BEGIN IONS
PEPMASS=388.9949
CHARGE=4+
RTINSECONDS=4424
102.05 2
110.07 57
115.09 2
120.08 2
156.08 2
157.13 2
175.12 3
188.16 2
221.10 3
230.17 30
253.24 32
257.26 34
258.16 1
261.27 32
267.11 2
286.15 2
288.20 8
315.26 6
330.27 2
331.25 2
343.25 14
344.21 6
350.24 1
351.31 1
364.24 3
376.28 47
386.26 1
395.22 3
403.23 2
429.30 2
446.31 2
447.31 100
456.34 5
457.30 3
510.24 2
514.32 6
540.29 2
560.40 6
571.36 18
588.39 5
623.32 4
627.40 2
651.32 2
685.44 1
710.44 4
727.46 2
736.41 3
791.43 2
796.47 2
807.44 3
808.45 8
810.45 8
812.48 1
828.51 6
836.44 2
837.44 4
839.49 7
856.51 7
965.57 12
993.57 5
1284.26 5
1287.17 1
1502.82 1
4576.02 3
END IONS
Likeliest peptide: (+229.16)-LLDREHIAK(+229.16)
Estimated confidence: 99%
PTMs: a TMT 6/10/11-plex tag on the N-terminus and a TMT 6/10/11-plex tag on K9
Molecular formula: C64[13C]8H123N17[15N]2O18
Monoisotopic mass: 1551.9503 Da
Precursor error: +0.2 ppm
Matched intensity: 61%
Backbone bonds with an ion: 8 of 8
Observed mass: 1551.950 Da
Annotated peaks:
| m/z | ion |
|---|---|
| 447.31 | y(2) |
| 110.07 | immonium H |
| 376.28 | y(1) |
| 230.17 | intact tag |
| 571.36 | b(3) |
| 343.25 | b(1) |
| 965.57 | y(6)-NH3 |
| 839.49 | b(5)-NH3 |
| 856.51 | b(5) |
| 560.40 | y(3) |
| 828.51 | a(5) |
| 315.26 | a(1) |
| 993.57 | b(6) |
| 456.34 | b(2) |
| 710.44 | b(4)-NH3 |
| 364.24 | b(4)++ |
| 102.05 | immonium E |
| 267.11 | int(EH) |
| 286.15 | int(RE) |
| 429.30 | y(2)-H2O |
| 727.46 | b(4) |
| 258.16 | int(RE-CO) |

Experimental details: Organism: Mytilus galloprovincialis. Protease for the digest: trypsin. The instrument used was LTQ Orbitrap Elite.